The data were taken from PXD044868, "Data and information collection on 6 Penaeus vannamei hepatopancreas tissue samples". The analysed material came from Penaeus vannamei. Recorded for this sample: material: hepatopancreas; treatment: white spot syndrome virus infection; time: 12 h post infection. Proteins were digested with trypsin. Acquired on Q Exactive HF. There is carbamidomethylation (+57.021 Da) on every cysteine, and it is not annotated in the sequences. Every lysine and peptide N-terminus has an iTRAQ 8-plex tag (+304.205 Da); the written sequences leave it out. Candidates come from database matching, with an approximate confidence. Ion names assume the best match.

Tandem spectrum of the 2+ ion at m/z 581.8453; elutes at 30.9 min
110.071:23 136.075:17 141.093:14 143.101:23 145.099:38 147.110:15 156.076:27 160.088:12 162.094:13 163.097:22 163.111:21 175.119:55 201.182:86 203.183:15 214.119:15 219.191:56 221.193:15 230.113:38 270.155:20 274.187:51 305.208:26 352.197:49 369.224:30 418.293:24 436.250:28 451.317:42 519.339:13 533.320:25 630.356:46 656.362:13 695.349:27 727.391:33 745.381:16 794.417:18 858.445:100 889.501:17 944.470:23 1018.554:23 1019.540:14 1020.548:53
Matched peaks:
175.119: y1+
274.187: y2+
630.356: y6+
745.381: y7+
418.293: b1+
533.320: b2+
889.501: b6+
ID: LDAGVEVR
Assignment confidence: strong, 90%
Calculated mass: 1161.6660 Da
Error: +8.6 ppm
Share of listed intensity explained: 19%
Bonds covered: 4 of 7
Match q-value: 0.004
Protein: Transient receptor potential channel pyrexia (C7M84_007848, A0A3R7QPA1)
Taxon: Penaeus vannamei
Residues whose order the peaks leave open: A3-E6